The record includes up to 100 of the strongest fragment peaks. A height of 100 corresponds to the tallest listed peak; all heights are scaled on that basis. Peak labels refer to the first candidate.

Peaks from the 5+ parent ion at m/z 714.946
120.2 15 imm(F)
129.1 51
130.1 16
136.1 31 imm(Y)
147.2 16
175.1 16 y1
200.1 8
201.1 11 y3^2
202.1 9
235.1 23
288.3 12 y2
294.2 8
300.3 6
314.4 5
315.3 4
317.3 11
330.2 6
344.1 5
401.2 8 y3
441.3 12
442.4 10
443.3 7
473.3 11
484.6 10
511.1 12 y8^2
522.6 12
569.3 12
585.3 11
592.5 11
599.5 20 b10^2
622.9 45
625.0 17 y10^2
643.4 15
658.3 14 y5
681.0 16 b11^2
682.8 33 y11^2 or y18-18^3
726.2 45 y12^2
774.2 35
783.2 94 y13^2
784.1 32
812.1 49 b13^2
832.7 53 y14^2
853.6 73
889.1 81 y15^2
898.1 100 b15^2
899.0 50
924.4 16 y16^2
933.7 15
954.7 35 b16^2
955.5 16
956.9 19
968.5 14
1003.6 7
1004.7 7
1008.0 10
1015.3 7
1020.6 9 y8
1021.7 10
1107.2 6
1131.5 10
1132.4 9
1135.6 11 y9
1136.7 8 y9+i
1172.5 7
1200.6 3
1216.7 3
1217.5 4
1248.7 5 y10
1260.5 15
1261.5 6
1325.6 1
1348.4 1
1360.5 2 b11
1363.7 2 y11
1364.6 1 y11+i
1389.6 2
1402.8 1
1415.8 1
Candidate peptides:
1. TREMEQNNGHYFDTAIVNSDLDKAYQELLR (secure)
Mods: none; Theoretical neutral mass: 3569.6845 Da; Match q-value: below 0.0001; Protein: Protein PALS1 (Pals1, Q9JLB2); Location: 628-657; Protein's organism: Mus musculus; Precursor neutral mass: 3569.694 Da

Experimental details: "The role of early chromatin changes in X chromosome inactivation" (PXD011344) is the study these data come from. Species: Mus musculus. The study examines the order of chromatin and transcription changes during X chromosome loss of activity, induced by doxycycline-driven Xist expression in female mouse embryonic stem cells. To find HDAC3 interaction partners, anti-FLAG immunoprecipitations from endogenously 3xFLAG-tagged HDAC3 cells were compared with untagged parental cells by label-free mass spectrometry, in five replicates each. Recorded for this sample: strain: TX1072 female embryonic stem cell line or derived clone; material: embryonic stem cell nuclear extract; extract: anti-FLAG immunoprecipitation, on-bead digest. For digestion, trypsin was used. Acquisition: HCD on Orbitrap Fusion. Fragment m/z values are accurate only to about 0.5.